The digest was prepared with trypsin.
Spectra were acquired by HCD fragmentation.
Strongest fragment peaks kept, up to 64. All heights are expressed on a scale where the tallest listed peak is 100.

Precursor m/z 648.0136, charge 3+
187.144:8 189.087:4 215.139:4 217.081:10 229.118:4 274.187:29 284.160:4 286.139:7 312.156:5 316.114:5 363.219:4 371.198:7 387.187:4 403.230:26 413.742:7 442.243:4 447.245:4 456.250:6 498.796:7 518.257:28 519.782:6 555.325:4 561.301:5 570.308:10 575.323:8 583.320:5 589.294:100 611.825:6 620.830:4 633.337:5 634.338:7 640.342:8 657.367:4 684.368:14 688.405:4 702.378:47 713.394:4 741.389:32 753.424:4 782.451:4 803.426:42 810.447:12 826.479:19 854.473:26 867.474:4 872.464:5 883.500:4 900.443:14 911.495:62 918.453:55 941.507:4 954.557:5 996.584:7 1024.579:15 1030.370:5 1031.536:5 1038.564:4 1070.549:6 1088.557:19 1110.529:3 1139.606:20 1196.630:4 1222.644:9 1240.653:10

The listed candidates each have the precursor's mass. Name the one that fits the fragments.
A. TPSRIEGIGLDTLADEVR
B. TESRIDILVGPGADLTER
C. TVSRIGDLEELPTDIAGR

Which one? A, TPSRIEGIGLDTLADEVR. Counting the matched b and y ions gives 24 for A, 0 for B and 0 for C.

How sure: 99%
Identified fragments: y2 at 274.19, y3 at 403.23, y4 at 518.26, y5 at 589.29, y6 at 702.38, y7 at 803.43, y8 at 918.45, y9 at 1031.54, y10 at 1088.56, y16++ at 872.46, b3 at 286.14, b4 at 442.24, b5 at 555.33, b6 at 684.37, b7 at 741.39, b7++ at 371.20, b8 at 854.47, b9 at 911.50, b9++ at 456.25, b10 at 1024.58, b11 at 1139.61, b11++ at 570.31, b12 at 1240.65, b12++ at 620.83, y8-H2O at 900.44, y10-H2O at 1070.55, b9-H2O++ at 447.25, b11-H2O++ at 561.30, b12-H2O at 1222.64, b12-H2O++ at 611.83, a7 at 713.39, a8 at 826.48, a9 at 883.50, a10 at 996.58, int. TL-CO at 187.14, int. DT-CO at 189.09, int. TL at 215.14, int. DT at 217.08, int. LD at 229.12, int. ADE at 316.11, int. GLDT at 387.19, int. PSRIE at 583.32, int. PSRIEG at 640.34